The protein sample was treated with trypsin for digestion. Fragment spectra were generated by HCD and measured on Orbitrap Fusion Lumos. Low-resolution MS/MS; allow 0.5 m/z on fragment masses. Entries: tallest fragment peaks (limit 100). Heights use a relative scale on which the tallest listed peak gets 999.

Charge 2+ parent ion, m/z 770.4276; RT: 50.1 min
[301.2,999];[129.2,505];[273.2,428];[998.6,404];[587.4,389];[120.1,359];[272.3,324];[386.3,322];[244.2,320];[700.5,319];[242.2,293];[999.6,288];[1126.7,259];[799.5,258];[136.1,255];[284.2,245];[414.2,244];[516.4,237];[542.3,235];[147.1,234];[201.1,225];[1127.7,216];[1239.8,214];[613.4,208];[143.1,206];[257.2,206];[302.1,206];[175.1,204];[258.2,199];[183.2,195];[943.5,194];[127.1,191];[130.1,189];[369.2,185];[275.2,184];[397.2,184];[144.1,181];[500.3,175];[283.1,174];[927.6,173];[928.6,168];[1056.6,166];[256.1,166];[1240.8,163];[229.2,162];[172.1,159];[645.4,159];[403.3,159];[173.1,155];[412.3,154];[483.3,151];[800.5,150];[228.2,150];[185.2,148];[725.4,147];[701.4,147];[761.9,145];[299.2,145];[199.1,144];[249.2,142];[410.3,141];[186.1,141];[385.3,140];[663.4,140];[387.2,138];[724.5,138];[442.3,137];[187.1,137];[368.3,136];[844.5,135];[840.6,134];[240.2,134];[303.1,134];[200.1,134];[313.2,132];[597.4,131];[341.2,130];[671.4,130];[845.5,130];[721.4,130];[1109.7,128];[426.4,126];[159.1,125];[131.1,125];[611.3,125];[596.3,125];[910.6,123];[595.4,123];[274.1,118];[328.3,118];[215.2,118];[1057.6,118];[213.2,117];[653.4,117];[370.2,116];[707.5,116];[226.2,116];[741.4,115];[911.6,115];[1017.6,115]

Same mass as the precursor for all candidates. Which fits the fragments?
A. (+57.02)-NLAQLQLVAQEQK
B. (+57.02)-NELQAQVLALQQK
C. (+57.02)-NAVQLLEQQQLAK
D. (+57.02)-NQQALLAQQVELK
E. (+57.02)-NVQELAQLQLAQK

Select B ((+57.02)-NELQAQVLALQQK).

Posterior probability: 0.85
Peak annotations: [(147.1, "y1"), (275.2, "y2"), (403.3, "y3"), (516.4, "y4"), (587.4, "y5"), (700.5, "y6"), (799.5, "y7"), (927.6, "y8"), (998.6, "y9"), (1126.7, "y10"), (1239.8, "y11"), (172.1, "b1"), (301.2, "b2"), (414.2, "b3"), (542.3, "b4"), (613.4, "b5"), (741.4, "b6"), (840.6, "b7"), (129.2, "y1-H2O"), (257.2, "y2-H2O"), (910.6, "y8-NH3"), (283.1, "b2-H2O"), (284.2, "b2-NH3"), (397.2, "b3-NH3"), (595.4, "b5-H2O"), (596.3, "b5-NH3"), (273.2, "a2"), (386.3, "a3"), (1109.7, "y10-NH3 or a10"), (701.4, "y6 iso1"), (800.5, "y7 iso1"), (999.6, "y9 iso1"), (1127.7, "y10 iso1"), (1240.8, "y11 iso1")]